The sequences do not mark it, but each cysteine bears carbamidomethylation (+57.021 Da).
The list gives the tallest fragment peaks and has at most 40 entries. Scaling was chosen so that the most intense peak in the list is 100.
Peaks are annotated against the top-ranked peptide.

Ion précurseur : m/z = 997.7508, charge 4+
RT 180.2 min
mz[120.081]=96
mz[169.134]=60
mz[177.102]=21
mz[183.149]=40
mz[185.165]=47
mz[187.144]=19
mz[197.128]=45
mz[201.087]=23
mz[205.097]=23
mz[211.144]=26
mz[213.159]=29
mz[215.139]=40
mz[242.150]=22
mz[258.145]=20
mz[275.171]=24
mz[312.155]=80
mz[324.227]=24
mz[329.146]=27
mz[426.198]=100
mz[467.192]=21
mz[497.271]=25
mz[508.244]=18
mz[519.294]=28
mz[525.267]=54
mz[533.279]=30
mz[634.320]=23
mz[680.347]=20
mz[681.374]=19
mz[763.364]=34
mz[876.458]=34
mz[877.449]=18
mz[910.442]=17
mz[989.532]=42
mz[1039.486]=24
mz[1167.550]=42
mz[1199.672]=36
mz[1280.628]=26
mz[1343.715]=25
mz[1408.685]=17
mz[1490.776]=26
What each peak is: 275.171 is y2 +QK, 519.294 is y4 +ML, 634.320 is y5 +D, 763.364 is y6 +E, 989.532 is y8 +LL, 1199.672 is y10 +PI, 1343.715 is y12 +GS, 1490.776 is y13 +F, 213.159 is b2 +VL, 910.442 is b8, 1039.486 is b9 +E, 1167.550 is b10 +Q, 1280.628 is b11 +I, 1408.685 is b12 +Q, 258.145 is y2-NH3, 185.165 is a2, 169.134 is int(VP-CO), 177.102 is int(GF-CO), 183.149 is int(PI-CO), 187.144 is int(LT-CO), 197.128 is int(VP), 201.087 is int(AE), 205.097 is int(GF), 211.144 is int(PI), 215.139 is int(LT), 242.150 is int(QI), 312.155 is int(DVP), 324.227 is int(PIL), 329.146 is int(AEQ), 426.198 is int(PVDN), 467.192 is int(GFFD), 525.267 is int(PVDNV), 120.081 is Imm-F
Interpretation: VLTCDLHAEQIQGFFDVPVDNVFGSPILLEDMLQK
How sure: 90%
Monoisotopic mass: 3986.9798 Da; Precursor error: -1.4 ppm; Bond coverage: 14 of 34; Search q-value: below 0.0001; From protein: Ribose-phosphate pyrophosphokinase (prsA, B4EVR3); Position in protein: 125-159; Taxon: Proteus mirabilis; Order not shown by the fragments: V1-L2, T3-A8, G13-V22, G24-S25, P26-I27, M32-L33, Q34-K35

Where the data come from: The study covers Candida albicans and Proteus mirabilis HI4320. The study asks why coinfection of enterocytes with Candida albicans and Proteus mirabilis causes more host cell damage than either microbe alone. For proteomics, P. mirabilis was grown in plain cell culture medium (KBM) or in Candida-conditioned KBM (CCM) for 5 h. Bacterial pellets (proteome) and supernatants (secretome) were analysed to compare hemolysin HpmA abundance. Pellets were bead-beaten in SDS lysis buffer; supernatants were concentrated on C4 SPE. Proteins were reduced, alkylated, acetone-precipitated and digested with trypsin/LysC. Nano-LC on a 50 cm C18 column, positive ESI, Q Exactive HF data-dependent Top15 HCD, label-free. Enzyme: trypsin. Spectra were acquired on Q Exactive HF.